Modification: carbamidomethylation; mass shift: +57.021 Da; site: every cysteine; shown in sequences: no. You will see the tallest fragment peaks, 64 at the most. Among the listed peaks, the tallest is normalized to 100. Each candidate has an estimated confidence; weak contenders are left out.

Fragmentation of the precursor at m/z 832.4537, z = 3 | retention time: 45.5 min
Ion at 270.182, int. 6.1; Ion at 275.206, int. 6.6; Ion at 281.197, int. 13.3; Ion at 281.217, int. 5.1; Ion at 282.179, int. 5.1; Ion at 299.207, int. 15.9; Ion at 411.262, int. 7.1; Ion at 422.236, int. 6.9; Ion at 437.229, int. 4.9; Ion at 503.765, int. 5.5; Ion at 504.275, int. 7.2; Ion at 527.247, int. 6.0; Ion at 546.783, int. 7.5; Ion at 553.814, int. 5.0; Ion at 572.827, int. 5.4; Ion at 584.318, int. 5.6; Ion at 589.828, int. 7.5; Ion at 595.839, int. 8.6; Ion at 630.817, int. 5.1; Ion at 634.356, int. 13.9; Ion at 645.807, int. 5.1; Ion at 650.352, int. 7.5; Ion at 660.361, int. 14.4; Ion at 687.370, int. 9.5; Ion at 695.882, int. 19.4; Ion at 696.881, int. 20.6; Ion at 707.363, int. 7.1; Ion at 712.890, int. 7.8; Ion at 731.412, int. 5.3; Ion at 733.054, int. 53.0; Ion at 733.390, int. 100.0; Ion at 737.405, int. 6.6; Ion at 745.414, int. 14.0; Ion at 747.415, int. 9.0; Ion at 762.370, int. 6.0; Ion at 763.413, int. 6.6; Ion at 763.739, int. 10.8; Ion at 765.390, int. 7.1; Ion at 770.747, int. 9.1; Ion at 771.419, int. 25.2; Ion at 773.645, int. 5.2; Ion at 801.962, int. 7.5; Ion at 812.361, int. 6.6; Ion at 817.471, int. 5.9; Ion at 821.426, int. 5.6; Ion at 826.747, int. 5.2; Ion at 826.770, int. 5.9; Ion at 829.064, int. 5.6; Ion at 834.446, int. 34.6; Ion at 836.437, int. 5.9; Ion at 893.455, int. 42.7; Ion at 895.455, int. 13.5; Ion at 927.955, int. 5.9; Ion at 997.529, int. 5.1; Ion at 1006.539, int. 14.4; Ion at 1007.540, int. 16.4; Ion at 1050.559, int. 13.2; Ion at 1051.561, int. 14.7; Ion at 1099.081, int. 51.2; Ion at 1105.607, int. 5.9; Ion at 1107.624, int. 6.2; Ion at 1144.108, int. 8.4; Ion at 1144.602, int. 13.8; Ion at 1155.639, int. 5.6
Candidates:
1. GKLPPQVIDLEEAVLGAMMIDKK (0.50)
2. GKLPPQVLDLEEAVLGAMMIDKK (0.50)
Mass alone cannot separate the I and L versions.
Assignments under the best match: 270.182 [int VLG], 275.206 [y2], 281.197 [b3-H2O], 282.179 [b3-NH3], 299.207 [b3], 422.236 [int PPQV], 503.765 [y9++], 595.839 [b11++], 634.356 [y5], 650.352 [int PPQVID], 660.361 [b12++], 687.370 [b13-NH3++], 695.882 [b13++], 733.054 [y20+++], 733.390 [y20+++ 13C], 745.414 [b14++], 765.390 [y6], 770.747 [y21+++], 801.962 [b15++], 826.770 [parent-NH3+++], 836.437 [y7], 893.455 [y8], 1006.539 [y9], 1007.540 [y9 13C], 1050.559 [y19++], 1099.081 [y20++], 1105.607 [y10], 1155.639 [y21++]

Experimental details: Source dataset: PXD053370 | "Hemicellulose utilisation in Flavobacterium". The biological material was derived from Flavobacterium sp. F52. Sample conditions: material: whole cells; medium: minimal A medium with glucose. The digestion used trypsin. The instrument was Orbitrap Fusion.